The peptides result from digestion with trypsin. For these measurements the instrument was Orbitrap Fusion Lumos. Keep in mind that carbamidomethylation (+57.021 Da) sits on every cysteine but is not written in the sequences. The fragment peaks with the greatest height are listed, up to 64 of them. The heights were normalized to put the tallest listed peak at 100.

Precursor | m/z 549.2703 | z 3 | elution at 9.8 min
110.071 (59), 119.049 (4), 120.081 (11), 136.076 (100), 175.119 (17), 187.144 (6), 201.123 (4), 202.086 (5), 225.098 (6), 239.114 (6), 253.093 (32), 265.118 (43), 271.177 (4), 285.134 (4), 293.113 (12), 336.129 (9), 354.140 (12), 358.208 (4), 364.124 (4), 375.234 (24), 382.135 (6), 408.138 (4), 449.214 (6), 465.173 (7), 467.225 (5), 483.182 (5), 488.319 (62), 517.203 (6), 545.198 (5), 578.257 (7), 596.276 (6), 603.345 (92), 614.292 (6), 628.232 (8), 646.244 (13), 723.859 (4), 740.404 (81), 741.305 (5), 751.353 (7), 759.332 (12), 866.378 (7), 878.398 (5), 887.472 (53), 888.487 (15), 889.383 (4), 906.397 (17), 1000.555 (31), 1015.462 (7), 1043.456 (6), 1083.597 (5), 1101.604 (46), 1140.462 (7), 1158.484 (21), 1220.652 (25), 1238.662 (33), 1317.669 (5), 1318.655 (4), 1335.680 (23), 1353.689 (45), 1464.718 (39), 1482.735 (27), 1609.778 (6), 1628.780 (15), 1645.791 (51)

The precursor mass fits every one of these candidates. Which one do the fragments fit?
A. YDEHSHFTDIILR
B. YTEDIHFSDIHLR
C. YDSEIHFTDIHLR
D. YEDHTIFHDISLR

YEDHTIFHDISLR, listed as D. Matched ions (b and y): 6 for A, 7 for B, 2 for C and 19 for D.

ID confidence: very strong, 99%
Assignments:
- 175.119: y1
- 375.234: y3
- 488.319: y4
- 603.345: y5
- 740.404: y6
- 887.472: y7
- 1000.555: y8
- 1101.604: y9
- 1238.662: y10
- 1353.689: y11
- 1482.735: y12
- 293.113: b2
- 408.138: b3
- 545.198: b4
- 646.244: b5
- 759.332: b6
- 906.397: b7
- 1043.456: b8
- 1158.484: b9
- 271.177: y2-NH3
- 358.208: y3-NH3
- 1083.597: y9-H2O
- 1220.652: y10-H2O
- 1335.680: y11-H2O
- 1464.718: y12-H2O
- 628.232: b5-H2O
- 265.118: a2
- 517.203: a4
- 878.398: a7
- 1015.462: a8
- 1645.791: precursor
- 201.123: IS internal
- 225.098: DH-CO internal
- 239.114: HT internal
- 253.093: DH internal
- 285.134: FH internal
- 336.129: DHT-H2O internal
- 354.140: DHT internal
- 364.124: EDH-H2O internal
- 382.135: EDH internal
- 467.225: DHTI internal
- 483.182: EDHT internal
- 110.071: Imm-H
- 120.081: Imm-F
- 136.076: Imm-Y